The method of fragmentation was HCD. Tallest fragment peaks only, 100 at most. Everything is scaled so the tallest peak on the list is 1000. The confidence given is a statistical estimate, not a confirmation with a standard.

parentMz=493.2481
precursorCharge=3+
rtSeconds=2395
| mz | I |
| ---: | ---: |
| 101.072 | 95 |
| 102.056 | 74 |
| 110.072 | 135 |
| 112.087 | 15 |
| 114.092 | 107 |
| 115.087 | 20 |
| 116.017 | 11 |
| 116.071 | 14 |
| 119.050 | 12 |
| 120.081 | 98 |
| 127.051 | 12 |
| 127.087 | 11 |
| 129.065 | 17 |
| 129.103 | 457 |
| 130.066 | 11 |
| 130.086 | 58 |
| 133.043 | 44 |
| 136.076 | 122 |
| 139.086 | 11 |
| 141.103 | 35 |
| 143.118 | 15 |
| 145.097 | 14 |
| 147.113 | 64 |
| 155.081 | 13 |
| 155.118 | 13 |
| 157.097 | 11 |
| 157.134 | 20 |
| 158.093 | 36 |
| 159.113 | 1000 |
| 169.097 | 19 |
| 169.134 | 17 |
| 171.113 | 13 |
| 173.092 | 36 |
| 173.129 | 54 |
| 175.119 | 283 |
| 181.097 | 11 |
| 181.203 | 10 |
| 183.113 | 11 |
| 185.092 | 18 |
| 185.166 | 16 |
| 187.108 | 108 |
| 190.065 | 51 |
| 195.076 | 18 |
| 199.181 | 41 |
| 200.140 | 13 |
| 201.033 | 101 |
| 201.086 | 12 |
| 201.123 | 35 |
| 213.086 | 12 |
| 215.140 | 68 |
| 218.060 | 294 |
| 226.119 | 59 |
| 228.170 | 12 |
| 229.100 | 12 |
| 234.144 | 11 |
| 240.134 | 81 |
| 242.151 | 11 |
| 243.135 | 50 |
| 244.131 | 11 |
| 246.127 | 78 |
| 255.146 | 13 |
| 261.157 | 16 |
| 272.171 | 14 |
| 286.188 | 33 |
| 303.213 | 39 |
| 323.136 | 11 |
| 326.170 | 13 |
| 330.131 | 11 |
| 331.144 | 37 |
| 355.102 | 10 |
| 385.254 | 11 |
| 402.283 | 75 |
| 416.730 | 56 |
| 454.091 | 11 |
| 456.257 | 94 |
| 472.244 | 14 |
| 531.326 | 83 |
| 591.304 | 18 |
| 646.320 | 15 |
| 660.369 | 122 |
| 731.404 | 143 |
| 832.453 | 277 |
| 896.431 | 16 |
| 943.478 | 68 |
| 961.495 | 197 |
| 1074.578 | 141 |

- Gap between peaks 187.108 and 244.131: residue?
  It works out to 57.023, which fits glycine (G) (residue mass 57.021).

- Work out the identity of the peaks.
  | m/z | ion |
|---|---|
| 175.12 | y1 |
| 303.21 | y2 |
| 402.28 | y3 |
| 531.33 | y4 |
| 660.37 | y5 |
| 731.40 | y6 |
| 832.45 | y7 |
| 416.73 | y7++ |
| 961.50 | y8 |
| 1074.58 | y9 |
| 646.32 | y11++ |
| 187.11 | b2 |
| 244.13 | b3 |
| 158.09 | y1-NH3 |
| 286.19 | y2-NH3 |
| 385.25 | y3-NH3 |
| 943.48 | y8-H2O |
| 472.24 | y8-H2O++ |
| 169.10 | b2-H2O |
| 226.12 | b3-H2O |
| 159.11 | a2 |
| 129.10 | VG-CO internal |
| 145.10 | TA-CO internal |
| 155.08 | TA-H2O internal |
| 157.10 | VG internal |
| 173.09 | TA internal |
| 190.07 | GC(cam)-CO internal |
| 201.09 | AE internal |
| 215.14 | LE-CO internal |
| 218.06 | GC(cam) internal |
| 228.17 | VK internal |
| 243.14 | LE internal |
| 330.13 | AEE internal |
| 331.14 | GC(cam)L internal |
| 102.06 | immonium E |
| 112.09 | immonium R-NH3 |
| 133.04 | immonium C(cam) |

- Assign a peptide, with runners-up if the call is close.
  SVGC(cam)LETAEEVKR
Confidence: very high, 99%
Alternatives: none

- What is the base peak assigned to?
  Ion: a2. m/z: 159.113. Corresponds to the first 2 residues (SV), charge 1+, minus CO.

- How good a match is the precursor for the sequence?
  The expected m/z is 493.2487, making the error -1.2 ppm.